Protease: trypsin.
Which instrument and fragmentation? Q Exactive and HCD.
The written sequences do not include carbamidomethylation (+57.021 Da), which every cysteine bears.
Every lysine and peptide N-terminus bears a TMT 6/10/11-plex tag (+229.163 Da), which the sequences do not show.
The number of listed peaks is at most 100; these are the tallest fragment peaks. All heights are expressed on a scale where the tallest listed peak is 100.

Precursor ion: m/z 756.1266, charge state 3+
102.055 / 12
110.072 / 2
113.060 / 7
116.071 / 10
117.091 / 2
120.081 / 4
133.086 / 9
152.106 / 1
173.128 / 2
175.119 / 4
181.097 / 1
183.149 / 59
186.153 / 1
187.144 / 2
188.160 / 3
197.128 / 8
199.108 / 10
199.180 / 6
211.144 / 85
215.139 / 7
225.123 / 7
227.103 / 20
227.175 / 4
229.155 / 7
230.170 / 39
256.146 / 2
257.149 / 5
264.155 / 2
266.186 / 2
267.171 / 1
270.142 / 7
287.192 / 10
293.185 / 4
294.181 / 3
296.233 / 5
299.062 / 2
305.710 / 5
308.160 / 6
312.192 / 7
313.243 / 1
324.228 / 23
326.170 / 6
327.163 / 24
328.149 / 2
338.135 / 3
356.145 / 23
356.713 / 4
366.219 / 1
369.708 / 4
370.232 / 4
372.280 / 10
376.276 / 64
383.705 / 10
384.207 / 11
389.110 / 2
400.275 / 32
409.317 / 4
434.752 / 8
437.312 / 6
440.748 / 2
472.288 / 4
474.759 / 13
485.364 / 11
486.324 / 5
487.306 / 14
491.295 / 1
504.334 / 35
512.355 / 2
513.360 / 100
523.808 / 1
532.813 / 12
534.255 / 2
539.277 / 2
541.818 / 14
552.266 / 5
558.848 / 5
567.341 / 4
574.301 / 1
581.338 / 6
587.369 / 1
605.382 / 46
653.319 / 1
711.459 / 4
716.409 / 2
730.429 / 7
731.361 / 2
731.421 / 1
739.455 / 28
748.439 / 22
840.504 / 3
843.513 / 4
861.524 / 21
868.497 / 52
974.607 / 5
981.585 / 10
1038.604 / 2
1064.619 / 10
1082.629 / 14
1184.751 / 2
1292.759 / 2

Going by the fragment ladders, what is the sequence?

Precursor (3+) at m/z 756.1266: neutral mass 2265.358 Da.

y-ion series, C-terminus onward, starting at 19.018 (water plus a proton):
y1 376.276: +357.258 = K(+229.16)
y2 504.334: +128.058 = Q
y3 605.382: +101.048 = T
y4 748.439: +143.057 = E(+14.02)
y5 861.524: +113.085 = L/I
y6 974.607: +113.083 = L/I
y8 1184.751: +210.144 = maybe L/I + P; order not shown
Whole peptide (MH+) minus the last y ion: 1081.61 = a gap that this step does not resolve

b ions in order from the N-terminus, measured from a proton (1.007):
b1 287.192: +286.185 = G with the terminal +229.16
b2 400.275: +113.083 = L/I
b3 513.360: +113.085 = L/I
b5 739.455: +226.095 = maybe E + P; order not shown
b6 868.497: +129.042 = E
b7 981.585: +113.088 = L/I
b8 1082.629: +101.044 = T
b10 1292.759: +210.130 = maybe L/I + P; order not shown

Partial sequence: GLL[226.095 Da]ELT[210.130 Da]LLE(+14.02)TQK. Read L as L or I.

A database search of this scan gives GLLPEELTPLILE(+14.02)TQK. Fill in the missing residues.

226.095 Da is PE, whose residues add up to 226.095.
210.130 Da is PL, whose residues add up to 210.137.
Calculated mass 2265.360 Da; observed 2265.358 Da.

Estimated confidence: 90%
Assigned peaks: 102.055 -> imm E, 181.097 -> int TP-H2O, 183.149 -> int LP-CO, 187.144 -> int LT-CO, 197.128 -> int LT-H2O, 199.108 -> int TP, 199.180 -> int LL-CO, 211.144 -> int LP, 215.139 -> int LT, 227.103 -> int PE, 227.175 -> int LL, 229.155 -> int LE(+14.02)-CO, 230.170 -> intact tag, 257.149 -> int LE(+14.02), 287.192 -> b1, 294.181 -> int LTP-H2O, 312.192 -> int LTP, 324.228 -> int LLP, 338.135 -> int PEE-H2O, 356.145 -> int PEE, 370.232 -> int ILE(+14.02), 372.280 -> a2, 376.276 -> y1, 400.275 -> b2, 437.312 -> int PLIL, 485.364 -> a3, 486.324 -> y2-H2O, 487.306 -> y2-NH3, 504.334 -> y2, 513.360 -> b3, 587.369 -> y3-H2O, 605.382 -> y3, 711.459 -> a5, 730.429 -> y4-H2O, 731.421 -> y4-NH3, 739.455 -> b5, 748.439 -> y4, 840.504 -> a6, 843.513 -> y5-H2O, 861.524 -> y5, 868.497 -> b6, 974.607 -> y6, 981.585 -> b7, 1064.619 -> b8-H2O, 1082.629 -> b8, 1184.751 -> y8, 1292.759 -> b10